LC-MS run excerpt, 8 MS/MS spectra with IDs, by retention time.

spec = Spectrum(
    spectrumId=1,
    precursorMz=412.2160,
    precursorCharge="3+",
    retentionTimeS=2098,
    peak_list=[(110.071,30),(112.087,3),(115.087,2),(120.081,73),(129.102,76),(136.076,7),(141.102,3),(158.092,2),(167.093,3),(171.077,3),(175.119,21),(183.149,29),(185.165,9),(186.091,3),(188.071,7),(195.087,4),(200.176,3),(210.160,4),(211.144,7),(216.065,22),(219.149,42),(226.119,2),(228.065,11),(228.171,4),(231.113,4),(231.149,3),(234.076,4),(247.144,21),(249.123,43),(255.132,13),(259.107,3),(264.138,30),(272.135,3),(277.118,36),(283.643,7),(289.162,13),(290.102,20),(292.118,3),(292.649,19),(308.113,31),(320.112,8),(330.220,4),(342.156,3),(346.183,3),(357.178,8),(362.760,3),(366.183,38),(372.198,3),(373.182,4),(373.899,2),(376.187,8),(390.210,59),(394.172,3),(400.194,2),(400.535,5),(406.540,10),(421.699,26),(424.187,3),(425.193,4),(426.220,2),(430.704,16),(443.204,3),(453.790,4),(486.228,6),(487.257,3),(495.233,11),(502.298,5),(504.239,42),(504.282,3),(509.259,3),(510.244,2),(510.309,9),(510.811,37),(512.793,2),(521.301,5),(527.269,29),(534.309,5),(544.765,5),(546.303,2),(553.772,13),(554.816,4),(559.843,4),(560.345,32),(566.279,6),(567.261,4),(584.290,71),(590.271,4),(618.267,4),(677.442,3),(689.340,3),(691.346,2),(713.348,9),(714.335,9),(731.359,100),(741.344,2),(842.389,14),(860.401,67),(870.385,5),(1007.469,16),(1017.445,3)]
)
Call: KVFEFGHTNR (very strong)
Bonds covered: 9 of 9
Peak identities:
110.071	immonium H
112.087	immonium R-NH3
120.081	immonium F
158.092	y1-NH3
167.093	internal-GH-CO
175.119	y1
195.087	internal-GH
200.176	a2
210.160	b2-H2O
211.144	b2-NH3
219.149	internal-VF-CO
228.171	b2
247.144	internal-VF
249.123	internal-FE-CO
255.132	y4-H2O²⁺
259.107	internal-FE-H2O
264.138	y4²⁺
272.135	y2-NH3
277.118	internal-FE
283.643	y5-H2O²⁺
289.162	y2
292.649	y5²⁺
342.156	internal-FGH
357.178	y6-H2O²⁺
366.183	y6²⁺
372.198	y3-H2O
373.182	y3-NH3
376.187	internal-VFE
390.210	y3
406.540	prec-NH3³⁺
421.699	y7-H2O²⁺
424.187	internal-FEF
430.704	y7²⁺
443.204	internal-FGHT
487.257	b4-NH3
495.233	y8-H2O²⁺
504.239	y8²⁺
504.282	b4
509.259	y4-H2O
510.244	y4-NH3
527.269	y4
544.765	y9-H2O²⁺
553.772	y9²⁺
566.279	y5-H2O
567.261	y5-NH3
584.290	y5
691.346	b6-NH3
713.348	y6-H2O
714.335	y6-NH3
731.359	y6
842.389	y7-H2O
860.401	y7
1007.469	y8

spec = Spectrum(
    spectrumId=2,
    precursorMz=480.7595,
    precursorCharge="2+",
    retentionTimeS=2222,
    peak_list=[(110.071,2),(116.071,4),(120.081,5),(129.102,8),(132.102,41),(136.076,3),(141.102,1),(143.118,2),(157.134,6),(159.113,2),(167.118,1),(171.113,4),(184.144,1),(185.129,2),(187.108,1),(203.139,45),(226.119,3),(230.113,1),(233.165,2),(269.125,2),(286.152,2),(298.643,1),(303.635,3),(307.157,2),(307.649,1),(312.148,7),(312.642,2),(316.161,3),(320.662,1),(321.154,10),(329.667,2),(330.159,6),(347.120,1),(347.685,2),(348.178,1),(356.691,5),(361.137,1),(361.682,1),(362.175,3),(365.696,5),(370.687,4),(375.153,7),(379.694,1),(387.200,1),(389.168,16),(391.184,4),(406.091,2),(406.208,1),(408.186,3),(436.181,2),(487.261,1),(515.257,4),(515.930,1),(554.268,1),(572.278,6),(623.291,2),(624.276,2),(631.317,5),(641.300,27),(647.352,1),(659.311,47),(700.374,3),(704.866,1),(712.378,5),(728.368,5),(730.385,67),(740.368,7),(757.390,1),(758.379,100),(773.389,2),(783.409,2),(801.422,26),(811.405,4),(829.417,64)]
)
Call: ERTQGSVAL (very strong)
Bonds covered: 7 of 8
Peak identities:
132.102	y1
143.118	internal-VA-CO
159.113	internal-SV-CO
171.113	internal-VA
185.129	y2-H2O
187.108	internal-SV
203.139	y2
230.113	internal-TQ
269.125	b2-NH3
286.152	b2
321.154	b6-H2O²⁺
330.159	b6²⁺
370.687	b7-H2O²⁺
379.694	b7²⁺
387.200	b3
406.208	b8-H2O²⁺
487.261	a4
515.257	b4
554.268	b5-H2O
572.278	b5
631.317	a6
641.300	b6-H2O
659.311	b6
730.385	a7
740.368	b7-H2O
758.379	b7
801.422	a8
811.405	b8-H2O
829.417	b8

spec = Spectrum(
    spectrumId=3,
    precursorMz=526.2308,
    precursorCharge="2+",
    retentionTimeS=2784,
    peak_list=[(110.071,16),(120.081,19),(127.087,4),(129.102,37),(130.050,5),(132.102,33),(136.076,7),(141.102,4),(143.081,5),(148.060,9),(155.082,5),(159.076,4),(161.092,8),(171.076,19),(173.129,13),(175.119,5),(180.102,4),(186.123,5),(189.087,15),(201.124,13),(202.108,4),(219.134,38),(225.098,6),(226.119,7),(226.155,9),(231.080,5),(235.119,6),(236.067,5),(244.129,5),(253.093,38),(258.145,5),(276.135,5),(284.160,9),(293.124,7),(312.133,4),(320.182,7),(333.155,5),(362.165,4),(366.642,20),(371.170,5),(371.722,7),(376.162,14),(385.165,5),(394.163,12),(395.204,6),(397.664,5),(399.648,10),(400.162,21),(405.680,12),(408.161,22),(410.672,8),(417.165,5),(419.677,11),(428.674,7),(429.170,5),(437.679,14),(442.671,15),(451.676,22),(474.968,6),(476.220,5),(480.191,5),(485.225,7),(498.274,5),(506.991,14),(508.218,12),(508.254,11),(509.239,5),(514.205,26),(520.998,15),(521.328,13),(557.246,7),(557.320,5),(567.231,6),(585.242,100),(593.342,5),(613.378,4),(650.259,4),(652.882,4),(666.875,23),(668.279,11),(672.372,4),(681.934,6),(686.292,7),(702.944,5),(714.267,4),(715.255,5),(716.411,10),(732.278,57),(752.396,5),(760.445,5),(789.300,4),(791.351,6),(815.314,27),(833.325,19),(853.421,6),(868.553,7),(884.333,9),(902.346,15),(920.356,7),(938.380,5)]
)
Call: DHFNAM(ox)TSL (very strong)
Bonds covered: 7 of 8
Peak identities:
110.071	immonium H
120.081	immonium F
132.102	y1
161.092	internal-TS-CO
171.076	internal-TS-H2O
189.087	internal-TS
201.124	y2-H2O
219.134	y2
225.098	a2
253.093	b2
293.124	b5²⁺
320.182	y3
333.155	internal-FNA
366.642	b6²⁺
400.162	b3
408.161	b7-H2O²⁺
417.165	b7²⁺
451.676	b8-H2O²⁺
480.191	internal-FNAM(ox)
514.205	b4
557.246	a5
567.231	b5-H2O
585.242	b5
668.279	b6-CH4SO
714.267	b6-H2O
715.255	b6-NH3
732.278	b6
815.314	b7-H2O
833.325	b7
902.346	b8-H2O
920.356	b8

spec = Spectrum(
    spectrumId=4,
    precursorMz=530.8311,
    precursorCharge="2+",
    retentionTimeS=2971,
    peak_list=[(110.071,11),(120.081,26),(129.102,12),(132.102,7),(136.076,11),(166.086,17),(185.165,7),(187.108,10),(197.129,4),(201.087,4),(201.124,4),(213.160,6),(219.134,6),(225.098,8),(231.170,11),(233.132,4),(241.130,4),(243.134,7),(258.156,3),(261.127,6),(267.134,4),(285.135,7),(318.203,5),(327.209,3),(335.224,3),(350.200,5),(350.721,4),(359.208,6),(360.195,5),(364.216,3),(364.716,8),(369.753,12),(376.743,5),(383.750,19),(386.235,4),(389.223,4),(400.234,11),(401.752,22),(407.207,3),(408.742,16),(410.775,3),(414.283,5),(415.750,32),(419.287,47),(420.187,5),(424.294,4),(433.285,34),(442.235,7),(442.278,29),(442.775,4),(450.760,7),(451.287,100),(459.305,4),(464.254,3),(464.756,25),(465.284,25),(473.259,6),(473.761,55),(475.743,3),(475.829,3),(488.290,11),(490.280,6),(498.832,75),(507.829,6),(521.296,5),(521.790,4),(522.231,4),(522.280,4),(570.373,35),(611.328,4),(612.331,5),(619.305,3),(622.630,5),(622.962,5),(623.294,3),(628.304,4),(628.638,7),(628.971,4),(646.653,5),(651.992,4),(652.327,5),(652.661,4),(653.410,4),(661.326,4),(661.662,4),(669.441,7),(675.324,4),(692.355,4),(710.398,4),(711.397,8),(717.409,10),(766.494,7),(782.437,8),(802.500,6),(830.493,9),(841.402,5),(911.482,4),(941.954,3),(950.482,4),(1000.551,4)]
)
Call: TRAIKM(ox)LVL (very strong)
Bonds covered: 6 of 8
Peak identities:
132.102	y1
213.160	y2-H2O
231.170	y2
241.130	b2-NH3
258.156	b2
350.200	b6-H2O²⁺
359.208	b6²⁺
414.283	a4
415.750	b7²⁺
442.278	b4
465.284	b8²⁺
498.832	prec-CH4SO²⁺
570.373	b5
653.410	b6-CH4SO
717.409	b6
766.494	b7-CH4SO
802.500	a7
830.493	b7

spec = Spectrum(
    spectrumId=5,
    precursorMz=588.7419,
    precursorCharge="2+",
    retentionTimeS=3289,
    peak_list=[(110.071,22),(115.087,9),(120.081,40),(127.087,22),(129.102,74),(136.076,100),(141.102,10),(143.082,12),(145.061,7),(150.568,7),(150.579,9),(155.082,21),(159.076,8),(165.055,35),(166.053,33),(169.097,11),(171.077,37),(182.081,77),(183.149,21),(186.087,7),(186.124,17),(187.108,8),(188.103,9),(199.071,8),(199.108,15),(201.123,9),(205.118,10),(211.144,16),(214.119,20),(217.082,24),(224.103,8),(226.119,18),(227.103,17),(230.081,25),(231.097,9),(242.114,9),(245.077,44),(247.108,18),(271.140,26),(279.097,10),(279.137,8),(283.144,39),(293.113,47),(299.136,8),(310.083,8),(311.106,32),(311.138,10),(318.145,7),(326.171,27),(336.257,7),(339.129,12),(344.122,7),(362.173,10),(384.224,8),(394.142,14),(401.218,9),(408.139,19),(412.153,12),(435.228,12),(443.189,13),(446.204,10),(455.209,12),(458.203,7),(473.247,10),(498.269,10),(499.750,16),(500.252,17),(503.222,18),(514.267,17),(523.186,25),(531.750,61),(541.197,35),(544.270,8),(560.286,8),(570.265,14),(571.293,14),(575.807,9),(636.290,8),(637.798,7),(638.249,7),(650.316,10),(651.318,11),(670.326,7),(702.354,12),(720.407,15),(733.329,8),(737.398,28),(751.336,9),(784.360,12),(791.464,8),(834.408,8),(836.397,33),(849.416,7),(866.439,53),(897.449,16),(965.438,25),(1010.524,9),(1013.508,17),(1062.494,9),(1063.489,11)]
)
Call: YM(ox)TEPIDEY (very strong)
Bonds covered: 6 of 8
Peak identities:
136.076	immonium Y
182.081	y1
247.108	b2-CH4SO
293.113	y2-H2O
311.106	b2
326.171	internal-PID
394.142	b3-H2O
408.139	y3-H2O
412.153	b3
523.186	b4-H2O
541.197	b4
636.290	y5
638.249	b5
733.329	b6-H2O
751.336	b6
Probably co-isolated: LPEWKENIM(ox), charge 2, m/z 588.29; its peaks: y1 166.053, b2 211.144, y2 279.137, y5 650.316, y6 836.397, b7 897.449, y7 965.438, b8 1010.524, y8 1062.494

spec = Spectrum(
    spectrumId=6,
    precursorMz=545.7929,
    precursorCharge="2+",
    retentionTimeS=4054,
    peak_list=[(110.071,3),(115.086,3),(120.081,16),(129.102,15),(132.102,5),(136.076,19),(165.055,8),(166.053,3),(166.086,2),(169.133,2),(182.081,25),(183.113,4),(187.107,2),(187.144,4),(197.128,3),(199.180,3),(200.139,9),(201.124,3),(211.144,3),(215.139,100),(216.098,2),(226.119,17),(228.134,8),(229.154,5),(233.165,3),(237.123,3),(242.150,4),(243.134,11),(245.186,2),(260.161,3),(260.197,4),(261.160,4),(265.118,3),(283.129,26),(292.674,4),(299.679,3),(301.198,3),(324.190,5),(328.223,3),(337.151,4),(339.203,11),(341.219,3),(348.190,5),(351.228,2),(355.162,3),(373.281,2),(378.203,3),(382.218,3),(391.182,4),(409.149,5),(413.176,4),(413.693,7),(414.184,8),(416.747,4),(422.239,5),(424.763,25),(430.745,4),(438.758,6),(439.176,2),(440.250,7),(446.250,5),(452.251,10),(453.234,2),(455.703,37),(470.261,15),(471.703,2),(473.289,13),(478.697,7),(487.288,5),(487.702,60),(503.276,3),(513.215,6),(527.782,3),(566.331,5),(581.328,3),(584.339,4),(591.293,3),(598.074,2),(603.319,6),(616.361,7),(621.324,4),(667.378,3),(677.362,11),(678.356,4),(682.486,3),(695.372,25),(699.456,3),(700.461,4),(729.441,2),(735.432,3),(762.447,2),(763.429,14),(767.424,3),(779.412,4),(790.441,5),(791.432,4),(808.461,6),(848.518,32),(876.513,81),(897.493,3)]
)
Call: QVLEPQLTY (very strong)
Bonds covered: 6 of 8
Peak identities:
136.076	immonium Y
182.081	y1
200.139	a2
228.134	b2
265.118	y2-H2O
283.129	y2
324.190	b3-NH3
337.151	internal-EPQ-H2O
339.203	internal-PQL
341.219	b3
355.162	internal-EPQ
378.203	y3-H2O
440.250	internal-PQLT
452.251	b4-H2O
453.234	b4-NH3
470.261	b4
603.319	y5-H2O
621.324	y5
667.378	a6
677.362	b6-H2O
695.372	b6
790.441	b7-H2O
791.432	b7-NH3
808.461	b7

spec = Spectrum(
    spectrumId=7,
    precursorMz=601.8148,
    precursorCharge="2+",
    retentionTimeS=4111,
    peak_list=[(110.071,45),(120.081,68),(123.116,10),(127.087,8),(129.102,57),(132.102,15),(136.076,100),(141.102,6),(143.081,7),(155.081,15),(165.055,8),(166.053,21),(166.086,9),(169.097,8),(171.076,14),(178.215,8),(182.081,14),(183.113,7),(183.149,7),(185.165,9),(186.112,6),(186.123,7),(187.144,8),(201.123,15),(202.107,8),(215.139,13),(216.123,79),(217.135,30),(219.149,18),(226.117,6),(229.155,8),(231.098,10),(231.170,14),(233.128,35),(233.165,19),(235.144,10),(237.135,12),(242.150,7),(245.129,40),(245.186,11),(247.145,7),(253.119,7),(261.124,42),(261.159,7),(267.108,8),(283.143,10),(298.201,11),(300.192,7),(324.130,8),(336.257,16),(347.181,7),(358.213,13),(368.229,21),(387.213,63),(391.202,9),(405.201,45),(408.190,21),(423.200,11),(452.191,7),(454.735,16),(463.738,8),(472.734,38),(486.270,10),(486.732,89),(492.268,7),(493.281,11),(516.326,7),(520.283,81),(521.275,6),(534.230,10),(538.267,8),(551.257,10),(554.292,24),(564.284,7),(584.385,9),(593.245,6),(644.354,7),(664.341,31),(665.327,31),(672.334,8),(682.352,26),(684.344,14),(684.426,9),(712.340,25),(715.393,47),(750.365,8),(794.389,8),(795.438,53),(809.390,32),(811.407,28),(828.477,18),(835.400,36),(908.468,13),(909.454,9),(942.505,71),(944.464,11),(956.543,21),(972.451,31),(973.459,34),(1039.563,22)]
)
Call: YPFIQGEHVL (very strong)
Bonds covered: 8 of 9
Peak identities:
110.071	immonium H
120.081	immonium F
132.102	y1
136.076	immonium Y
217.135	internal-PF-CO
231.170	y2
233.128	a2
233.165	internal-FI-CO
237.135	internal-HV
242.150	internal-IQ
245.129	internal-PF
261.124	b2
261.159	internal-FI
267.108	internal-EH
324.130	internal-GEH
358.213	internal-PFI
368.229	y3
408.190	b3
423.200	internal-GEHV
452.191	internal-QGEH
486.270	internal-PFIQ
486.732	b8²⁺
493.281	a4
520.283	y9²⁺
521.275	b4
554.292	y5
664.341	y6-H2O
665.327	y6-NH3
672.334	internal-PFIQGE
682.352	y6
795.438	y7
835.400	b7
942.505	y8
944.464	a8
972.451	b8
973.459	b8 iso1
1039.563	y9

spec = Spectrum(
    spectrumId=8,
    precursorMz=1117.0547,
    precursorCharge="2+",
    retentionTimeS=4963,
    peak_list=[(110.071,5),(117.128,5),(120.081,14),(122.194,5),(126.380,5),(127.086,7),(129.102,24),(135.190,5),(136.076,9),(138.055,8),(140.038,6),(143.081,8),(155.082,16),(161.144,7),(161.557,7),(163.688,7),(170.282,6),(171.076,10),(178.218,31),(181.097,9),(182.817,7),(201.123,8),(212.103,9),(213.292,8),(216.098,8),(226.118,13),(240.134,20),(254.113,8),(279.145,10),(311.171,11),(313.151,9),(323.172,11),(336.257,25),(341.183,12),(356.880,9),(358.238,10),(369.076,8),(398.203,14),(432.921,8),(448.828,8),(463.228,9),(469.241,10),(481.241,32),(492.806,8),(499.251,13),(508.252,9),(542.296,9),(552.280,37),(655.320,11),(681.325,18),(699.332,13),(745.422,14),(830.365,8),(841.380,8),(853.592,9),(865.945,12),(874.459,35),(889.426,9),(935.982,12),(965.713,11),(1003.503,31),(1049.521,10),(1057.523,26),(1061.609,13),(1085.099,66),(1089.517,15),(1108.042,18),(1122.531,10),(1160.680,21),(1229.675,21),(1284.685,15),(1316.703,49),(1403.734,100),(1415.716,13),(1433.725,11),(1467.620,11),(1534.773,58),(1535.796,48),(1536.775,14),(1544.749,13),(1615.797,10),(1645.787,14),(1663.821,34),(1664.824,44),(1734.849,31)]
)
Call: (pyro)-QKTGTAEMSSILEERILGADT (very strong)
Bonds covered: 14 of 20
Peak identities:
201.123	internal-SI
240.134	b2
323.172	b3-H2O
341.183	b3
398.203	b4
481.241	b5-H2O
499.251	b5
552.280	b6-H2O
681.325	b7-H2O
699.332	b7
745.422	y7
830.365	b8
874.459	y8
935.982	b17²⁺
1003.503	y9
1057.523	b20²⁺
1108.042	prec-H2O²⁺
1229.675	y11
1316.703	y12
1403.734	y13
1534.773	y14
1663.821	y15
1664.824	y15 iso1
1734.849	y16

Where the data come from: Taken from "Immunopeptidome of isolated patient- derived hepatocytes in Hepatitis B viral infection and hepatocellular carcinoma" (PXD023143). The origin of the sample is Homo sapiens. Sample details: extract: HLA-I bound peptides (immunoprecipitation). Protease digestion: not performed. Spectra from Orbitrap Fusion Lumos, fragmentation method HCD.